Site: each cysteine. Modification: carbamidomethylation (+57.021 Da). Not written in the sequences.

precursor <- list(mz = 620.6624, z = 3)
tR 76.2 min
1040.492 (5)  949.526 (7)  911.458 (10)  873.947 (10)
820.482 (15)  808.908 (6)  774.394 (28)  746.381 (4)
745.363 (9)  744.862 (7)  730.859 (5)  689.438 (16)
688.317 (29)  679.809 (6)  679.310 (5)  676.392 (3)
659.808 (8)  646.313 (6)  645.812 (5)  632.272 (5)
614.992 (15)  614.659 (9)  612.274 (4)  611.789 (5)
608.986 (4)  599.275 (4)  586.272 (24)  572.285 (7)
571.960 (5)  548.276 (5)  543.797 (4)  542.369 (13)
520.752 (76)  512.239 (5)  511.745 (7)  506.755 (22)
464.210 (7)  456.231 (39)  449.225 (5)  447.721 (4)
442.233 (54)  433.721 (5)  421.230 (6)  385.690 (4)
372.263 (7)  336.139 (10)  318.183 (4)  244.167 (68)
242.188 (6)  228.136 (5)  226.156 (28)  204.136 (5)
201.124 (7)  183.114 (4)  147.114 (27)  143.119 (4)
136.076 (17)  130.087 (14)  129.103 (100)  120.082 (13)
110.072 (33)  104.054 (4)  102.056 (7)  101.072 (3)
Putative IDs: {"INQRFDHEMFGLKPK": "high"}
Calculated monoisotopic mass: 1858.9512 Da
Error: +7.6 ppm
Intensity explained: 78%
Backbone bonds with an ion: 11 of 14
Taxon: Homo sapiens
Observed mass: 1858.965 Da
Peaks accounted for: 147.114 = y1 | 244.167 = y2 | 372.263 = y3 | 542.369 = y5 | 689.438 = y6 | 820.482 = y7 | 949.526 = y8 | 543.797 = y9++ | 873.947 = y14++ | 228.136 = b2 | 774.394 = b6 | 911.458 = b7 | 456.231 = b7++ | 1040.492 = b8 | 520.752 = b8++ | 586.272 = b9++ | 659.808 = b10++ | 688.317 = b11++ | 744.862 = b12++ | 808.908 = b13++ | 129.103 = y1-H2O | 130.087 = y1-NH3 | 226.156 = y2-H2O | 447.721 = b7-NH3++ | 511.745 = b8-H2O++ | 512.239 = b8-NH3++ | 679.310 = b11-H2O++ | 679.809 = b11-NH3++ | 614.659 = precursor-H2O+++ | 614.992 = precursor-NH3+++ | 242.188 = LK internal | 318.183 = FGL internal | 336.139 = MFG internal | 449.225 = MFGL internal | 101.072 = imm(Q) | 102.056 = imm(E) | 104.054 = imm(M) | 110.072 = imm(H) | 120.082 = imm(F) | 745.363 = b12++ iso1

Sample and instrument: Species: Homo sapiens. The sample: method: Q Exactive, LC-MS/MS. Proteolysis: trypsin. Fragmentation = HCD.